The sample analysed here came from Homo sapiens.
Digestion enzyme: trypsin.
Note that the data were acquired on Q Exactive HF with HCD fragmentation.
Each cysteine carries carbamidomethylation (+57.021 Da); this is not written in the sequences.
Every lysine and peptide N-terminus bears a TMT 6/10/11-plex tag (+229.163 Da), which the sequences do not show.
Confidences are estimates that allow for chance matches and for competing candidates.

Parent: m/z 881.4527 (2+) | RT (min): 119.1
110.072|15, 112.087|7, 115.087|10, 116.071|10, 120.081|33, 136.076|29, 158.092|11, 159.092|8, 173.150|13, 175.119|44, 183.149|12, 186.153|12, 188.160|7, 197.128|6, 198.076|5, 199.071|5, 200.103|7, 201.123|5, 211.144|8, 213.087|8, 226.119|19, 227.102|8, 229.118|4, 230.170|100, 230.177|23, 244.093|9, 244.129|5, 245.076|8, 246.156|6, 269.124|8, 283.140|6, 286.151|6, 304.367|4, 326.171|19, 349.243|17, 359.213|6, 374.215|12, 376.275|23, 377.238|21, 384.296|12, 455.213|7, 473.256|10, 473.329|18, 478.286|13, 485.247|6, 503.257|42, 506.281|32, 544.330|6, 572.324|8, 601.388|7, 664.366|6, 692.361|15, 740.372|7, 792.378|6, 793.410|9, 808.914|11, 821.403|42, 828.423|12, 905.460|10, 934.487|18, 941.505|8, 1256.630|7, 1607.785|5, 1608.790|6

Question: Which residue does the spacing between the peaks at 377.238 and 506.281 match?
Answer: Gap of 129.043 observed, consistent with residue mass 129.043 for glutamate (E).

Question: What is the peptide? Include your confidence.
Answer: FEWELPLDEAQR
Confidence in the match: confident, 99%

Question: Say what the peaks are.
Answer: 175.119 y1; 374.215 y3; 503.257 y4; 828.423 y7; 941.505 y8; 1256.630 y10; 377.238 b1; 506.281 b2; 692.361 b3; 821.403 b4; 934.487 b5; 158.092 y1-NH3; 286.151 y2-NH3; 485.247 y4-H2O; 349.243 a1; 478.286 a2; 664.366 a3; 793.410 a4; 326.171 int. PLD; 455.213 int. PLDE; 112.087 imm R-NH3; 120.081 imm F; 159.092 imm W; 230.170 cleaved tag

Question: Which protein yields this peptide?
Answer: Extended synaptotagmin-1 (ESYT1, Q9BSJ8), residues 1041 to 1052.

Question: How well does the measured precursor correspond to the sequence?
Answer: m/z calculated: 881.4541. Resulting error: -1.6 ppm.

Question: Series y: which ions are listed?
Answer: y1, y3, y4, y7, y8 and y10.